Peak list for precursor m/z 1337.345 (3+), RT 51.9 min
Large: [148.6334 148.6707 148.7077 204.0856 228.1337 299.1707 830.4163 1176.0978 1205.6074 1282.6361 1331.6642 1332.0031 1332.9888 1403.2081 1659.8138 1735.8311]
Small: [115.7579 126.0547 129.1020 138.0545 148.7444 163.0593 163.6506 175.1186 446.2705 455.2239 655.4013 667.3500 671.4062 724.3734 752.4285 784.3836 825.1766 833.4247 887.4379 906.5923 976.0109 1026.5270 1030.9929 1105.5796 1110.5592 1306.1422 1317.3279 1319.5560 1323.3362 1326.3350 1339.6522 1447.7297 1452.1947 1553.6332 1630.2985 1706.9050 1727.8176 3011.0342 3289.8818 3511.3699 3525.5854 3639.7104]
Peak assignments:
  175.1186 y1 +R
  446.2705 y4 +ALS
  833.4247 y8
  1205.6074 y11 +PFQ
  667.3500 y12^2 +K
  1447.7297 y13 +N
  724.3734 y13^2
  1659.8138 y15 +PN[+0.9840]
  830.4163 y15^2
  887.4379 y16^2 +N
  1030.9929 y18^2 +TW
  1735.8311 y31^2
  228.1337 b2 +LN
  299.1707 b3 +A
  752.4285 b7
  1176.0978 b21^2
  1403.2081 b25^2
  1110.5592 b20-NH3^2
  1331.6642 precursor-NH3^3
  455.2239 internal-KPDN
  1332.0031 precursor-NH3^3 isotope
Matches:
- LNALKPDNRIESEGGLIETWNPN[+0.9840]NKPFQC[+57.0215]AGVALSR	probable
Chemical formula: C174H277N51O56S
Monoisotopic mass: 4009.0116 Da
Intensity explained: 51%
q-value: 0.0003

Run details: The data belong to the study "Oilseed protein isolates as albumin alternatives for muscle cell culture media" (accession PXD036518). Conditions of this sample: organism: Glycine max; material: soybean protein isolate; extract: alkaline extraction, acid precipitation, soluble at pH 7.2, ultrafiltration 3 kDa. Digestion was done with trypsin. The instrument in this experiment was Orbitrap Exploris 480; ions were fragmented by HCD.